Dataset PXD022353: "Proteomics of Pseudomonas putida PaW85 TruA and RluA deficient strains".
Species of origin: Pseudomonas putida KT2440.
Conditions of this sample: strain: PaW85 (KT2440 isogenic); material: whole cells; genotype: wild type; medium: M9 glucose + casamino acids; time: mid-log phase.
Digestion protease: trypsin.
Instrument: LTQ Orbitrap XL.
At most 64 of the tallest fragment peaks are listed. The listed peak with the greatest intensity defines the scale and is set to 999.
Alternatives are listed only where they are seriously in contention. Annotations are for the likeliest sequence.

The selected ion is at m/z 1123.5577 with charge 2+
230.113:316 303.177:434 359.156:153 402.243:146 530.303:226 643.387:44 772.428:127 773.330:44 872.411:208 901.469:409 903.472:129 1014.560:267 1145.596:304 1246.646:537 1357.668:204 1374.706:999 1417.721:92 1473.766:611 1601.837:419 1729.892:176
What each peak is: 230.113 b2 | 303.177 y3 | 359.156 b3 | 402.243 y4 | 530.303 y5 | 643.387 y6 | 772.428 y7 | 773.330 b7 | 872.411 b8 | 901.469 y8 | 1014.560 y9 | 1145.596 y10 | 1246.646 y11 | 1357.668 y12-17 | 1374.706 y12 | 1473.766 y13 | 1601.837 y14 | 1729.892 y15
Interpretation: TQESAQQVQTMIEELQVGAR
Estimated confidence: high
Modified residues: none; Elemental formula: C92H156N28O35S; Mass error: -0.0 ppm; Explained intensity: 96%; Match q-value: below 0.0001; From protein: Methyl-accepting chemotaxis protein McpG (mcpG, Q88N45); Position in protein: 503-522; Protein's organism: Pseudomonas putida; Order not shown by the fragments: T1-Q2, S4-A5, G18-R20